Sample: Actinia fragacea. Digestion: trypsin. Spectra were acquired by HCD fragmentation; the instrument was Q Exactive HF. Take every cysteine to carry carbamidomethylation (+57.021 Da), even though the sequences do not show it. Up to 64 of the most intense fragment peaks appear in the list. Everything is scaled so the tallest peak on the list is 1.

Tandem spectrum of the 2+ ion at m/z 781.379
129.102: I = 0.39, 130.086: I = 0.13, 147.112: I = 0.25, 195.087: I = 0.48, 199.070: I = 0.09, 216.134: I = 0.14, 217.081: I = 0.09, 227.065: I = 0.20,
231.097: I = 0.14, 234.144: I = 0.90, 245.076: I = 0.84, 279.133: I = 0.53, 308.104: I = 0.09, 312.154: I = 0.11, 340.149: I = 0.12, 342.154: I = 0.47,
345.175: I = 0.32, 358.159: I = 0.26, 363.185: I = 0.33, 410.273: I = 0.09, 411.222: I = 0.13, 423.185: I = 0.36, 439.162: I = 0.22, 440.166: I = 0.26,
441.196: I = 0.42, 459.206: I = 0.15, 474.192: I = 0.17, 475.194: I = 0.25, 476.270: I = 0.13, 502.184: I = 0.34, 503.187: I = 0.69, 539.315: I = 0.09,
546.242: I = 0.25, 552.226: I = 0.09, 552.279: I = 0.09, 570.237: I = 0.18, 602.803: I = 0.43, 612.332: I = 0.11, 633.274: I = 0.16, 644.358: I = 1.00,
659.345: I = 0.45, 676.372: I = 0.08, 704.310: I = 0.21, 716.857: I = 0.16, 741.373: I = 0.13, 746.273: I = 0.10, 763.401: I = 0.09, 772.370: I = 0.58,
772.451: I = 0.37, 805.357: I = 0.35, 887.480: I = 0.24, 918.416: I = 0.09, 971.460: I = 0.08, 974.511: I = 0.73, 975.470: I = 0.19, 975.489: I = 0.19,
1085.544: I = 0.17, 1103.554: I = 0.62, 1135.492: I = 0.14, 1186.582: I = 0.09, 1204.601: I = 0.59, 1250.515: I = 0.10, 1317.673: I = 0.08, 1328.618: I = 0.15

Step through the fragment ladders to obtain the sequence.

The precursor at m/z 781.379 with charge 2+ has a neutral mass of 1560.743 Da.

y series (read from the C-terminus; start 19.018, water plus a proton):
y1 147.112: +128.094 = K
y2 234.144: +87.032 = S
y3 363.185: +129.041 = E
y4 476.270: +113.085 = L/I
y6 644.358: +168.088 = a gap that fits A + P (order open)
y7 772.451: +128.093 = K
y8 887.480: +115.029 = D
y9 974.511: +87.031 = S
y10 1103.554: +129.043 = E
y11 1204.601: +101.047 = T
y12 1317.673: +113.072 = L/I
What is left from the last y ion to MH+: 244.08 = a gap that fits D + E, or M(+15.99) + P (order open)

Reading the b ions from the N-terminus, with a proton (1.007) as the start:
b2 245.076: +244.069 = a gap that fits D + E, or M(+15.99) + P (order open)
b3 358.159: +113.083 = L/I
b4 459.206: +101.047 = T
b? 1328.618: +869.412 = residues not identified by this step
Step from the final b ion to the whole peptide (MH+ - H2O): 215.12 = a gap that fits K + S (order open)

These steps get as far as <244.069>LTESDK<168.088>LESK, leaving the gaps open. Each L may be isoleucine.

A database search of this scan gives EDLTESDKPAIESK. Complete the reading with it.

- ED: calculated 244.070, observed 244.069
- PA: calculated 168.090, observed 168.088
Total: 1560.752 Da calculated, 1560.743 Da from the precursor.

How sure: confident, 99%
Ions assigned: 129.10 is y1-H2O | 130.09 is y1-NH3 | 147.11 is y1 | 216.13 is y2-H2O | 217.08 is a2 | 227.07 is b2-H2O | 231.10 is TE internal | 234.14 is y2 | 245.08 is b2 | 340.15 is b3-H2O | 345.18 is y3-H2O | 358.16 is b3 | 363.19 is y3 | 410.27 is KPAI internal | 411.22 is PAIE internal | 441.20 is b4-H2O | 459.21 is b4 | 476.27 is y4 | 552.28 is y10++ | 570.24 is b5-H2O | 602.80 is y11++ | 644.36 is y6 | 659.35 is y12++ | 716.86 is y13++ | 772.37 is precursor-H2O++ | 772.45 is y7 | 887.48 is y8 | 974.51 is y9 | 1085.54 is y10-H2O | 1103.55 is y10 | 1186.58 is y11-H2O | 1204.60 is y11 | 1317.67 is y12 | 1328.62 is b12